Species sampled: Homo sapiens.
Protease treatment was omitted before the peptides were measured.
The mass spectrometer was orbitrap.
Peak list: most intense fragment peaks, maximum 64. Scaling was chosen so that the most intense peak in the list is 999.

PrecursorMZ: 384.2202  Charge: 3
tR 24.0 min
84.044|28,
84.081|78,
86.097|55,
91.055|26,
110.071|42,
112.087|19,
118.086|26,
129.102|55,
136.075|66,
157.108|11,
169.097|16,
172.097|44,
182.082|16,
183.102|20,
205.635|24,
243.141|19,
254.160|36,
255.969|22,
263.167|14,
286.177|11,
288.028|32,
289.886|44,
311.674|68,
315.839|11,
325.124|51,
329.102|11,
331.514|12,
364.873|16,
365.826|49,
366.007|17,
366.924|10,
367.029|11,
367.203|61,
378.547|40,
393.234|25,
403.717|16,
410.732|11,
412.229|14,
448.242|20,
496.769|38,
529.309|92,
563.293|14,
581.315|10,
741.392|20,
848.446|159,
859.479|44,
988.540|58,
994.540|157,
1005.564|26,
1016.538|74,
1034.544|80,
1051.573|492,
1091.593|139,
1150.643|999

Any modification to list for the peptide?
No, none.

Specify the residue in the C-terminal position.
Valine (V)

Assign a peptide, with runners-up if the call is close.
RPRPDSRPAV
Confidence: near certain, 99%
Close rivals: nothing close

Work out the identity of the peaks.
parent	1150.64
b7-NH3	848.45
y9	994.54
y5	529.31
b9-NH3	1016.54
b5^2	311.67
parent-NH3^3	378.55
b2	254.16
y1	118.09
b3-NH3	393.23
b3^2	205.64
y7	741.39
imm R-NH3	112.09
internal SRPA	412.23
y3	286.18

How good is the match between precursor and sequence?
The mass error is +1.8 ppm, as the calculated m/z is 384.2195.

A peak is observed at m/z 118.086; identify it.
m/z 118.086 is y1: the last residue (V), charge 1+.